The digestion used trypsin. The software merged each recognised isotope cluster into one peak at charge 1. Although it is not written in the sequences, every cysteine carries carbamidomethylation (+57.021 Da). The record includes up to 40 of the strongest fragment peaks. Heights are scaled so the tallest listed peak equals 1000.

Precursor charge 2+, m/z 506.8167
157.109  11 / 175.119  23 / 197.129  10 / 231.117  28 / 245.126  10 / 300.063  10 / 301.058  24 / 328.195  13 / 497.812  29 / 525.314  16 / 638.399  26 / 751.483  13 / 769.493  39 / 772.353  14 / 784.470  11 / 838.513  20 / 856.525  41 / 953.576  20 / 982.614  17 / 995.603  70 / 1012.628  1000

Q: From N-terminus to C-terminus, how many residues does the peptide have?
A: The peptide has 9 residues.

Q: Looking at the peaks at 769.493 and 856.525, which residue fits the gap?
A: Taking the difference yields 87.032, in agreement with serine (S), residue mass 87.032.

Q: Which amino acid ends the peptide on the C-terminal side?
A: That is arginine (R).

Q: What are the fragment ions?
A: [(175.119, "y1 +R"), (769.493, "y7"), (856.525, "y8 +S"), (525.314, "b5"), (638.399, "b6 +I"), (751.483, "b7 +L"), (838.513, "b8 +S"), (157.109, "y1-H2O"), (245.126, "y2-NH3"), (497.812, "prec-H2O²⁺"), (1012.628, "prec")]

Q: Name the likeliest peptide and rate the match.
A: RSPALILSR
ID confidence: 0.99

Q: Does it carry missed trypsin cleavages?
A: Count: 1. Location: after R1.